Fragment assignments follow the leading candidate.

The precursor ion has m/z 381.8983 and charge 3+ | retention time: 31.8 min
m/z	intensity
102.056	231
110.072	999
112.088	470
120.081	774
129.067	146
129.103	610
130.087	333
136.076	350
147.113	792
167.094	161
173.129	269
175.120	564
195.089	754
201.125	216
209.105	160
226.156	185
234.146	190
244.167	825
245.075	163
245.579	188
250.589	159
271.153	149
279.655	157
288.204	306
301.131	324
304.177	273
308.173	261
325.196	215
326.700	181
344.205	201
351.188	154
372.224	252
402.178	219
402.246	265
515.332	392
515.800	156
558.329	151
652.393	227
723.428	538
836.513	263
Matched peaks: 175.120 y(1) +R | 288.204 y(2) +L | 402.246 y(3) +N | 515.332 y(4) +L | 652.393 y(5) +H | 326.700 y(5)^2+ | 723.428 y(6) +A | 836.513 y(7) +I | 325.196 y(8)^3+ +H | 515.800 y(9)^2+ +G | 344.205 y(9)^3+ | 308.173 b(3) +IGH | 110.072 imm(H) | 112.088 imm(R-NH3)
Peptide call: IGHIAHLNLR
Match confidence: 0.99
Modifications: none | Chemical formula: C51H86N18O12 | Monoisotopic mass: 1142.6673 Da | Matched intensity: 38% | Bond coverage: 9 of 9 | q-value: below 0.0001 | Source protein: tRNA (guanine(37)-N(1))-methyltransferase (TRMT5, Q32P41) | Location: 203-212 | Organism: Homo sapiens | Observed mass: 1142.673 Da | Residues whose order the peaks leave open: none

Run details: Origin (species): Homo sapiens. Recorded for this sample: strain: U-2 OS; material: cells. Digestion was done with trypsin. MS instrument: Q Exactive HF | fragmentation: HCD.